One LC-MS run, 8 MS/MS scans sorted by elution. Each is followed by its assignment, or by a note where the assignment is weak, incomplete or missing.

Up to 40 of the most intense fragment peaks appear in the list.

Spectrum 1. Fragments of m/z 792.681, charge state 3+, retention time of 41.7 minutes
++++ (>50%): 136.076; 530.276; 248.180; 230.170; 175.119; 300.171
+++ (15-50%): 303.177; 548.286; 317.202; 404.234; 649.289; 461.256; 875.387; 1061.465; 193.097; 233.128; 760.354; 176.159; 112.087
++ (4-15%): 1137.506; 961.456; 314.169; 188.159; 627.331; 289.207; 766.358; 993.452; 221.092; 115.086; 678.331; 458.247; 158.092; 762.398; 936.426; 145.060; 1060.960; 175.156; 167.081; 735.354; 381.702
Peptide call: [TMT6plex]-SSGS[Phospho]PYGGGYGSGGGSGGYGSRR
Confidence: fair, 75%
Runners-up: [TMT6plex]-SSGSPYGGGY[Phospho]GSGGGSGGYGSRR (speculative, 10%)
Protein: Heterogeneous nuclear ribonucleoprotein A3 (HNRNPA3, P51991)
Residues: 355-377
Taxon: Homo sapiens
Identified fragments for the first candidate: 136.076 imm Y, 530.276 b4-H3PO4, 230.170 whole tag, 175.119 y1, 317.202 b1, 404.234 b2, 461.256 b3, 193.097 internal-YG-CO, 112.087 imm R-NH3, 1137.506 y13-NH3, 961.456 b9-H3PO4, 627.331 b5-H3PO4, 289.207 a1, 993.452 y11-NH3, 221.092 internal-YG, 678.331 y6-NH3, 458.247 y4-NH3, 158.092 y1-NH3, 936.426 y10-NH3, 145.060 internal-SG, 735.354 y7-NH3

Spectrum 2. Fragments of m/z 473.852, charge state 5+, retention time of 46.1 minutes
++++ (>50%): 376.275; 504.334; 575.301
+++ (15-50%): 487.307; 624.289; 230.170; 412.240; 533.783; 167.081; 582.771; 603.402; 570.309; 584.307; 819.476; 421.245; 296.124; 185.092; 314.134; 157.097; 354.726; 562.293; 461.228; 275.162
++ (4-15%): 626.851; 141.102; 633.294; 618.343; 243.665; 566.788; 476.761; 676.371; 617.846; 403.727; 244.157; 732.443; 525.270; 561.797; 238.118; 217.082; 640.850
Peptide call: [TMT6plex]-RRPS[Phospho]DENTIAPSEVQK[TMT6plex]
Confidence: firm, 99%
Runners-up: none found
Calculated mass: 2364.2204 Da
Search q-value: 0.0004
Protein: Liprin-beta-1 (PPFIBP1, Q86W92)
Residues: 791-806
Taxon: Homo sapiens
Identified fragments: 376.275 y1, 504.334 y2, 487.307 y2-NH3, 624.289 b8-H2O 2+, 230.170 whole tag, 412.240 b5-H3PO4 2+, 533.783 b7-H3PO4 2+, 167.081 internal-PS-H2O, 582.771 b7 2+, 603.402 y3, 584.307 b8-H3PO4 2+, 819.476 y5, 296.124 internal-PSE-H2O, 185.092 internal-PS, 314.134 internal-PSE, 157.097 internal-PS-CO, 354.726 b4-H3PO4 2+, 461.228 b5 2+, 633.294 b8 2+, 476.761 b6-H3PO4 2+, 676.371 b10-H3PO4 2+, 244.157 y2-NH3 2+, 732.443 y4, 217.082 internal-SE, 640.850 b9-H3PO4 2+

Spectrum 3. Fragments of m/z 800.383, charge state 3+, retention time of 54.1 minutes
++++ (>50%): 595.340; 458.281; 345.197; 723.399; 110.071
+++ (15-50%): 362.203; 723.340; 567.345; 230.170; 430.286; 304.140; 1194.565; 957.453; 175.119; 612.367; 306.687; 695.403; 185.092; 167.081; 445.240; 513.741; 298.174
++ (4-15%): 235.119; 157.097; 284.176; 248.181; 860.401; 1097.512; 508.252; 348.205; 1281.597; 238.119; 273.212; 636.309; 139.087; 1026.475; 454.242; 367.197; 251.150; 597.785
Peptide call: [TMT6plex]-DLHQPSLSPAS[Phospho]PHSQGFER
Confidence: firm, 99%
Runners-up: none found
Calculated mass: 2398.1270 Da
Protein: Oxysterol-binding protein-related protein 8 (OSBPL8, Q9BZF1)
Residues: 58-76
Taxon: Homo sapiens
Identified fragments: 595.340 b3, 458.281 b2, 345.197 b1, 723.399 b4, 110.071 imm H, 362.203 b4 2+, 723.340 y6, 567.345 a3, 230.170 whole tag, 430.286 a2, 1194.565 y11-H3PO4, 957.453 y8, 175.119 y1, 695.403 a4, 185.092 internal-PS, 167.081 internal-PS-H2O, 445.240 b6-H2O 2+, 513.741 y9-H3PO4 2+, 298.174 b3 2+, 235.119 internal-PH, 157.097 internal-PS-CO, 860.401 y7, 1097.512 y10-H3PO4, 508.252 y4, 1281.597 y12-H3PO4, 636.309 y5, 1026.475 y9-H3PO4, 454.242 b6 2+, 251.150 internal-LH, 597.785 y11-H3PO4 2+

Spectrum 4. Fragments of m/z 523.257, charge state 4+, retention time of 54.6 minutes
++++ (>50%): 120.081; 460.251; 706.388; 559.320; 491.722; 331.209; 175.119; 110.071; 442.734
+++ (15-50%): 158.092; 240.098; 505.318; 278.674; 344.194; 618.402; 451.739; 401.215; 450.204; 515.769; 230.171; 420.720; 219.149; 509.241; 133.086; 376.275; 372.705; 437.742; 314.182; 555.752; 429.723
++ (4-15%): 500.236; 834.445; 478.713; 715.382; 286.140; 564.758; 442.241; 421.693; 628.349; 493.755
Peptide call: [TMT6plex]-RTS[Phospho]MGGTQQQFVEGVR
Confidence: fair, 70%
Runners-up: [TMT6plex]-RT[Phospho]SMGGTQQQFVEGVR (speculative, 30%)
Protein: Catenin beta-1 (CTNNB1, P35222)
Residues: 550-565
Taxon: Homo sapiens
Identified fragments for the first candidate: 120.081 imm F, 460.251 y4, 706.388 y6, 559.320 y5, 491.722 b7-H2O 2+, 331.209 y3, 175.119 y1, 158.092 y1-NH3, 278.674 b3-H3PO4 2+, 344.194 b4-H3PO4 2+, 451.739 b7-H3PO4 2+, 401.215 b6-H3PO4 2+, 450.204 b6 2+, 515.769 b8-H3PO4 2+, 230.171 whole tag, 372.705 b5-H3PO4 2+, 314.182 y3-NH3, 555.752 b8-H2O 2+, 834.445 y7, 286.140 internal-VEG, 564.758 b8 2+, 442.241 y4-H2O, 421.693 b5 2+

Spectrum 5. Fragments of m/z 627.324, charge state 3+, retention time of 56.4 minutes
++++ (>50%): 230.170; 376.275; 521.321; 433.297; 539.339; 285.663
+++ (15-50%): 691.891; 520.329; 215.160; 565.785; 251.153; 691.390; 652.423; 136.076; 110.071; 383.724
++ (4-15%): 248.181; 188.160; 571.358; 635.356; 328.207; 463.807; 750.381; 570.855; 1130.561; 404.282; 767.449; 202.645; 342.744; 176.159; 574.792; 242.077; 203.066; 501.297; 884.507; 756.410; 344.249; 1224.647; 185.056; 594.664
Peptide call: [TMT6plex]-RDS[Phospho]LTGSSDLYK[TMT6plex]
Confidence: good, 90%
Runners-up: none found
Calculated mass: 1878.9494 Da
Protein: Pumilio homolog 1 (PUM1, Q14671)
Residues: 707-718
Taxon: Homo sapiens
Identified fragments: 230.170 whole tag, 376.275 y1, 539.339 y2, 285.663 b3-H3PO4 2+, 565.785 b9-H3PO4 2+, 251.153 b2 2+, 652.423 y3, 136.076 imm Y, 1130.561 b9-H3PO4, 767.449 y4, 501.297 b2, 594.664 precursor-H3PO4 3+

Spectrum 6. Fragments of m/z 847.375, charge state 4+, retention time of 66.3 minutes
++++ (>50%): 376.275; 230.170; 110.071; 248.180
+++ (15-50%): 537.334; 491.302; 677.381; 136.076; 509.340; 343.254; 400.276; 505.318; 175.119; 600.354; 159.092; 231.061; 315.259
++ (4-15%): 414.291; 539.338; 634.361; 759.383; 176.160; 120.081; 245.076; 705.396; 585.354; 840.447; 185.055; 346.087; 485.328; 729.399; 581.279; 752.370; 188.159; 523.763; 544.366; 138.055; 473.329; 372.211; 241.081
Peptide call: [TMT6plex]-IGHHS[Phospho]TSDDSSAYRS[Phospho]VDEVNYWDK[TMT6plex]
Confidence: speculative, 20%
Runners-up: [TMT6plex]-IGHHS[Phospho]TSDDSS[Phospho]AYRSVDEVNYWDK[TMT6plex] (speculative, 20%); [TMT6plex]-IGHHS[Phospho]TSDDS[Phospho]SAYRSVDEVNYWDK[TMT6plex] (speculative, 15%); [TMT6plex]-IGHHS[Phospho]TSDDSSAY[Phospho]RSVDEVNYWDK[TMT6plex] (speculative, 15%)
Identified fragments for the first candidate: 376.275 y1, 230.170 whole tag, 110.071 imm H, 537.334 b3, 491.302 y2, 677.381 y3, 136.076 imm Y, 509.340 a3, 343.254 b1, 400.276 b2, 159.092 imm W, 231.061 internal-DD, 315.259 a1, 245.076 internal-DE, 840.447 y4, 581.279 b9-H3PO4 2+, 523.763 b8-H3PO4 2+, 372.211 b5-H3PO4 2+

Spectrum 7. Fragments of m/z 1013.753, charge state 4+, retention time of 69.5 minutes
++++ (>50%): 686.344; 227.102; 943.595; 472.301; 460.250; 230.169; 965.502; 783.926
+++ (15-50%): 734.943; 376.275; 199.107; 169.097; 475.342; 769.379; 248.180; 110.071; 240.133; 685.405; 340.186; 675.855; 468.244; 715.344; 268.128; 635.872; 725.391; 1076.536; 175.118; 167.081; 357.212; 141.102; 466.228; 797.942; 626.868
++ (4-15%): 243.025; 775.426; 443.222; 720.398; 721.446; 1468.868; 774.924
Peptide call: [TMT6plex]-SSVK[TMT6plex]T[Phospho]PETVVPAAPELQPSTSTDQPVT[Phospho]PEPTSR
Confidence: tentative, 55%
Runners-up: [TMT6plex]-SS[Phospho]VK[TMT6plex]TPETVVPAAPELQPSTSTDQPVT[Phospho]PEPTSR (speculative, 20%); [TMT6plex]-S[Phospho]SVK[TMT6plex]TPETVVPAAPELQPSTSTDQPVT[Phospho]PEPTSR (speculative, 15%)
Protein: Mediator of DNA damage checkpoint protein 1 (MDC1, Q14676)
Residues: 1522-1554
Taxon: Homo sapiens
Identified fragments for the first candidate: 686.344 y6, 227.102 internal-PE, 943.595 b5-H3PO4, 472.301 b5-H3PO4 2+, 460.250 y4, 230.169 whole tag, 965.502 y9-H3PO4, 783.926 b10 2+, 734.943 b10-H3PO4 2+, 199.107 internal-PT, 169.097 internal-PA, 769.379 y7-H3PO4, 240.133 internal-PAA, 685.405 b9-H3PO4 2+, 340.186 internal-PEL, 675.855 b8-H2O 2+, 468.244 internal-PELQ, 635.872 b8-H3PO4 2+, 725.391 b9-H2O 2+, 175.118 y1, 141.102 internal-PA-CO, 466.228 internal-PAAPE, 775.426 b10-NH3 2+, 443.222 y4-NH3, 1468.868 b10-H3PO4, 774.924 b10-H2O 2+

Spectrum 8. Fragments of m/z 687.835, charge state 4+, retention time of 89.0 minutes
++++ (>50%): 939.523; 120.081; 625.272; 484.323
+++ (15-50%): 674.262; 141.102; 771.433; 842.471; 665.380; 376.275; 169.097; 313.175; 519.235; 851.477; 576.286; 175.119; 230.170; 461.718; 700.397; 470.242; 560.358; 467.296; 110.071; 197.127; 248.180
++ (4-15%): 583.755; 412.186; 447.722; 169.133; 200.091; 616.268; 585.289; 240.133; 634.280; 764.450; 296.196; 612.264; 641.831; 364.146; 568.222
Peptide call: [TMT6plex]-RGSS[Phospho]GS[Phospho]VDETLFALPAASEPVIR
Confidence: tentative, 40%
Runners-up: [TMT6plex]-RGS[Phospho]SGS[Phospho]VDETLFALPAASEPVIR (speculative, 30%); [TMT6plex]-RGS[Phospho]S[Phospho]GSVDETLFALPAASEPVIR (speculative, 25%)
Protein: Reticulon-4 (RTN4, Q9NQC3)
Residues: 179-201
Taxon: Homo sapiens
Identified fragments for the first candidate: 939.523 y9, 120.081 imm F, 484.323 y4, 674.262 b10-H2O 2+, 141.102 internal-PA-CO, 771.433 y7, 842.471 y8, 169.097 internal-PA, 519.235 b8-H3PO4 2+, 175.119 y1, 230.170 whole tag, 461.718 b7-H3PO4 2+, 700.397 y6, 467.296 y4-NH3, 197.127 internal-PV, 583.755 b9-H3PO4 2+, 412.186 b6-H3PO4 2+, 169.133 internal-PV-CO, 240.133 internal-PAA, 634.280 b10-H3PO4 2+, 568.222 b8 2+

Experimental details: Sample species: Homo sapiens. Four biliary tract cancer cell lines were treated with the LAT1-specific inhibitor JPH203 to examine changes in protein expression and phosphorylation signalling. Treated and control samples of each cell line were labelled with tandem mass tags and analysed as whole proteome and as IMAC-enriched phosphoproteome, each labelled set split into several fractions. Experimental condition: strain: KKU-213; material: biliary tract cancer cells; extract: IMAC phosphopeptide enrichment. Peptides were generated by digestion with trypsin. Run on Q Exactive.